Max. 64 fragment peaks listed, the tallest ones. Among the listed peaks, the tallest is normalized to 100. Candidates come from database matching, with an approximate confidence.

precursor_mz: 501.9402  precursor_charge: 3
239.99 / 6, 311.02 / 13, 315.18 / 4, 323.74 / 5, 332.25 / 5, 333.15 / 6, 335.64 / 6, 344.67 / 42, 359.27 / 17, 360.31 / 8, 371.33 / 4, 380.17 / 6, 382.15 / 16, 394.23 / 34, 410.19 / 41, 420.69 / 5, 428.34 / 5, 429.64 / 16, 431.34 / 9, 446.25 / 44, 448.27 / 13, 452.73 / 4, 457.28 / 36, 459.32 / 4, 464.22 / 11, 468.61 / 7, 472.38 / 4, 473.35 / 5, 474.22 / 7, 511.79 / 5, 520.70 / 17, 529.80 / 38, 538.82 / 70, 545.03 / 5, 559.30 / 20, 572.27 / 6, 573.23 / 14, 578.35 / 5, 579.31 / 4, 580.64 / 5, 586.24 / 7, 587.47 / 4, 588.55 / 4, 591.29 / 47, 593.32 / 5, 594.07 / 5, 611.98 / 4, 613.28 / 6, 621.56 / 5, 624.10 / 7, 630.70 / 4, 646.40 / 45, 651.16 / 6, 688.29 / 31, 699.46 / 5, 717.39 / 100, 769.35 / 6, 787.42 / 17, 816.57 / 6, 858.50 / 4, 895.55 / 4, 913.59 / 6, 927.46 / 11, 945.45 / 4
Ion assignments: {"y_3 +EGK": 333.15, "y_4 +I": 446.25, "y_5 +L": 559.30, "y_6 +S": 646.40, "y_7 +A": 717.39, "y_7^2": 359.27, "y_8 +V": 816.57, "y_9 +P": 913.59, "y_9^2": 457.28, "y_10^2 +Y": 538.82, "b_5": 591.29, "b_6 +P": 688.29, "b_6^2": 344.67, "b_7 +V": 787.42, "b_7^2": 394.23, "b_8 +A": 858.50, "b_8^2": 429.64, "b_9 +S": 945.45, "b_9^2": 473.35, "b_10^2 +L": 529.80, "y_3-18": 315.18, "y_9-18": 895.55, "y_9-18^2": 448.27, "b_3-18": 311.02, "b_4-18": 410.19, "b_5-18": 573.23, "b_7-18": 769.35, "b_9-18": 927.46, "b_9-18^2": 464.22, "b_10-18^2": 520.70}
Peptide matches: {"EQAVYPVASLIEGK": "99%"}
Mods: none
Mass error: +0.5 ppm
Bonds covered: 8 of 13
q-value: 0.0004
Residues whose order the peaks leave open: E1-V4, E12-K14

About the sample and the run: The peptides result from digestion with trypsin. Expect fragment mass errors of up to 0.5 m/z.